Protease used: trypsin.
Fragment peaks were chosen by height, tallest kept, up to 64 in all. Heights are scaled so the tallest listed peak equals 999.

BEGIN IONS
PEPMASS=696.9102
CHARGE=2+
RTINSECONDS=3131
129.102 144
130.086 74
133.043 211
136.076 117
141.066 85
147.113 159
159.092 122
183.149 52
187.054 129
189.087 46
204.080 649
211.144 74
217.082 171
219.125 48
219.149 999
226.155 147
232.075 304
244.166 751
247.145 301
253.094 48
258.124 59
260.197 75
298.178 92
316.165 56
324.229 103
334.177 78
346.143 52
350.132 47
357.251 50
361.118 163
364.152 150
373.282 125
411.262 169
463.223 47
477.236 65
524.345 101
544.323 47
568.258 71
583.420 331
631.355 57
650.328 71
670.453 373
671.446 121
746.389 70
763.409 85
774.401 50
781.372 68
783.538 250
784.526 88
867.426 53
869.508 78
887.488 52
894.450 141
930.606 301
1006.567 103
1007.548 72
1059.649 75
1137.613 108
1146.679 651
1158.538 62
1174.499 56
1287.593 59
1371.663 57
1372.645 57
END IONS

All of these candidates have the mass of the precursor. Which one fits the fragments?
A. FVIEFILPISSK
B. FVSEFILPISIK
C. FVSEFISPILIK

C
Matched b and y ions stand at 3 for A, 10 for B and 12 for C.

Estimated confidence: 99%
Explained peaks: 129.102 y(1)-H2O+ | 130.086 y(1)-NH3+ | 147.113 y(1)+ | 183.149 int(PI-CO) | 189.087 int(SE-CO) | 211.144 int(PI) | 217.082 int(SE) | 219.149 a(2)+ | 247.145 b(2)+ | 260.197 y(2)+ | 298.178 int(ISP) | 316.165 b(3)-H2O+ | 324.229 int(PIL) | 334.177 b(3)+ | 346.143 int(SEF-H2O) | 364.152 int(SEF) | 373.282 y(3)+ | 411.262 int(ISPI) | 463.223 b(4)+ | 477.236 int(SEFI) | 583.420 y(5)+ | 670.453 y(6)+ | 783.538 y(7)+ | 930.606 y(8)+ | 1059.649 y(9)+ | 1146.679 y(10)+